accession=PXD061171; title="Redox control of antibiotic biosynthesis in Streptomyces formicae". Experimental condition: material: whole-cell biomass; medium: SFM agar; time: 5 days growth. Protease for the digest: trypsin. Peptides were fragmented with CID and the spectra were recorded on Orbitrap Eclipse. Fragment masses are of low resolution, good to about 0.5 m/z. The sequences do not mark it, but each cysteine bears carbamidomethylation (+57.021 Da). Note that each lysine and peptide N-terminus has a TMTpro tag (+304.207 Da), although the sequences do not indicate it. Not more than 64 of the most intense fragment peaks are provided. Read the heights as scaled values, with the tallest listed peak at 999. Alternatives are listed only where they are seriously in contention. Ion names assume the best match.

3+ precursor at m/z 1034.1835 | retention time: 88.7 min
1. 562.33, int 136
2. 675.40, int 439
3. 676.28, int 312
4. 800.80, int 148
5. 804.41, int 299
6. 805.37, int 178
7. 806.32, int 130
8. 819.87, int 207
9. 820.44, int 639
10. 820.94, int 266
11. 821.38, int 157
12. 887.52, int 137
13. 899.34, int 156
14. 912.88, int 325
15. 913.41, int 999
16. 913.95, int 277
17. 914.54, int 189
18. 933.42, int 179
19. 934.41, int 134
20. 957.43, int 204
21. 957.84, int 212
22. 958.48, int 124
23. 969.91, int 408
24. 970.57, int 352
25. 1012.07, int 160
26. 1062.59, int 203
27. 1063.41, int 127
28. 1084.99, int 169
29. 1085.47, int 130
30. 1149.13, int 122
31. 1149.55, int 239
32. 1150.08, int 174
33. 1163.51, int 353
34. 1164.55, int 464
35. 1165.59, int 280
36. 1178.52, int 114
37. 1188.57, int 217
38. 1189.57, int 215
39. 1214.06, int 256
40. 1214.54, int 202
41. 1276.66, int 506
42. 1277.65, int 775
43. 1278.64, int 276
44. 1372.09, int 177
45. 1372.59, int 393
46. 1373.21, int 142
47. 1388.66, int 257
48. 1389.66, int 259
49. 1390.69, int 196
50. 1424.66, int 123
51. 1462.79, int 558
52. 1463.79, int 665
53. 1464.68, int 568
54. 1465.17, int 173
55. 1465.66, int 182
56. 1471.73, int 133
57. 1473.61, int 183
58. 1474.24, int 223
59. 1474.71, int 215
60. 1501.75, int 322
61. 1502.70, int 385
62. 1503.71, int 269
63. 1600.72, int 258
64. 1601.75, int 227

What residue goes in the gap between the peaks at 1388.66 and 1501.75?
A gap of 113.09 fits leucine or isoleucine (L/I), residue mass 113.08.

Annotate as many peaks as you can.
  562.33 b2
  675.40 b3
  804.41 y8
  805.37 y8 M+1
  819.87 b12++
  913.41 b13++
  933.42 y9
  934.41 y9 M+1
  957.43 y17++
  969.91 b14++
  1062.59 y10
  1063.41 y10 M+1
  1084.99 b16++
  1149.55 b17++
  1163.51 y11
  1188.57 b8
  1214.06 y22++
  1276.66 y12
  1388.66 b10
  1389.66 b10 M+1
  1462.79 y13
  1463.79 b24++
  1501.75 b11

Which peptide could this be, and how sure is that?
QELPTEADAEIHWLTEEGATTDALR
Assignment confidence: 99%

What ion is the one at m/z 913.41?
The peak at m/z 913.41 belongs to b13++, i.e. the first 13 residues (QELPTEADAEIHW), charge 2+.

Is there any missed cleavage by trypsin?
Missed sites: 0.

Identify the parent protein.
FAD-binding FR-type domain-containing protein (KY5_1690, A0A291Q598), residues 193 to 217.

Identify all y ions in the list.
y8, y9, y10, y11, y12, y13, y17 and y22.